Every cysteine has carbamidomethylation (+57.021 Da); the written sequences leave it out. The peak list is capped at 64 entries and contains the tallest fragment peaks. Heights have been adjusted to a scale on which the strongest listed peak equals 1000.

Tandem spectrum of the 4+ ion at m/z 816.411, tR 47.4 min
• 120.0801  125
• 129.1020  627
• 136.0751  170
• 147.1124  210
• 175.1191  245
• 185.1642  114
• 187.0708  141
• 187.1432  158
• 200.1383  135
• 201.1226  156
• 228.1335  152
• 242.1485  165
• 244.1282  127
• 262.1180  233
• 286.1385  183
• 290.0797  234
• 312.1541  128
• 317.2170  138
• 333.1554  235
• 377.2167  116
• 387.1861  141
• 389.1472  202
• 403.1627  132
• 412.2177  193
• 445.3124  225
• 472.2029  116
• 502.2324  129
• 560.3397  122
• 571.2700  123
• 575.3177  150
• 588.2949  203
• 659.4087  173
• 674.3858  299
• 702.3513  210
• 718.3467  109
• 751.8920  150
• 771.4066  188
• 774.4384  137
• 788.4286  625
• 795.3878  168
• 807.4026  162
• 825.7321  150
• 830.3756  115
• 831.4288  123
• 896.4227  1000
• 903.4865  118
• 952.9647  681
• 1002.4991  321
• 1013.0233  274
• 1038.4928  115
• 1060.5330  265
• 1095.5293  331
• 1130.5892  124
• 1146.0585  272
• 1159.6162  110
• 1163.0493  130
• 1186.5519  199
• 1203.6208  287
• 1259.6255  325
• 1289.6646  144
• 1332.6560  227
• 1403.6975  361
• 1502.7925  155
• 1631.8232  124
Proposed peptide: KTFPTVNPSTGEVICQ[Deamidated]VAEGDKEDVDKAVK 99%
Elemental formula: C140H228N36O51S
Monoisotopic mass: 3261.6075 Da
Share of listed intensity explained: 73%
Cleavages seen: 22 of 29
Species: Homo sapiens
Observed mass: 3261.615 Da
Order not shown by the fragments: K1-F3, P4-T5, P8-S9, G20-K22, A28-V29
Assignments:
• 120.0801  125 "imm(F)"
• 129.1020  627 "y1-H2O+"
• 136.0751  170 "unassigned"
• 147.1124  210 "y1+"
• 175.1191  245 "unassigned"
• 185.1642  114 "unassigned"
• 187.0708  141 "internal GE"
• 187.1432  158 "unassigned"
• 200.1383  135 "internal KA"
• 201.1226  156 "internal TV"
• 228.1335  152 "unassigned"
• 242.1485  165 "unassigned"
• 244.1282  127 "internal DK"
• 262.1180  233 "unassigned"
• 286.1385  183 "internal PST"
• 290.0797  234 "internal CQ[Deamidated]"
• 312.1541  128 "unassigned"
• 317.2170  138 "y3+"
• 333.1554  235 "unassigned"
• 377.2167  116 "b3+"
• 387.1861  141 "internal TGEV"
• 389.1472  202 "internal CQ[Deamidated]V"
• 403.1627  132 "internal ICQ[Deamidated]"
• 412.2177  193 "internal PTVN"
• 445.3124  225 "y4+"
• 472.2029  116 "internal PSTGE"
• 502.2324  129 "internal EVIC"
• 560.3397  122 "y5+"
• 571.2700  123 "internal PSTGEV"
• 575.3177  150 "b5+"
• 588.2949  203 "unassigned"
• 659.4087  173 "y6+"
• 674.3858  299 "b6+"
• 702.3513  210 "y13++"
• 718.3467  109 "unassigned"
• 751.8920  150 "y14++"
• 771.4066  188 "b7-NH3+"
• 774.4384  137 "y7+"
• 788.4286  625 "b7+"
• 795.3878  168 "unassigned"
• 807.4026  162 "b15-H2O++"
• 825.7321  150 "y23+++"
• 830.3756  115 "unassigned"
• 831.4288  123 "unassigned"
• 896.4227  1000 "y16++"
• 903.4865  118 "y8+"
• 952.9647  681 "y17++"
• 1002.4991  321 "y18++"
• 1013.0233  274 "unassigned"
• 1038.4928  115 "unassigned"
• 1060.5330  265 "unassigned"
• 1095.5293  331 "y20++"
• 1130.5892  124 "b11+"
• 1146.0585  272 "y21++"
• 1159.6162  110 "unassigned"
• 1163.0493  130 "unassigned"
• 1186.5519  199 "unassigned"
• 1203.6208  287 "y11+"
• 1259.6255  325 "b12+"
• 1289.6646  144 "unassigned"
• 1332.6560  227 "y12+"
• 1403.6975  361 "y13+"
• 1502.7925  155 "unassigned"
• 1631.8232  124 "b15+"

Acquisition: The sample was taken from Homo sapiens. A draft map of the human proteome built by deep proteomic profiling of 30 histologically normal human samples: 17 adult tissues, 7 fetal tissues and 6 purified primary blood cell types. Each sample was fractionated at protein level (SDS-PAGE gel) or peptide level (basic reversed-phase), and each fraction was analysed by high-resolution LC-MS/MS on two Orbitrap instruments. Experimental condition: clinical group: histologically normal; time: fetal; material: heart; extract: basic reversed-phase peptide fractionation; method: basic reversed-phase fractionation, LTQ Orbitrap Elite; fraction: 25. Proteins were subjected to digestion with trypsin. Method used for fragmentation: HCD.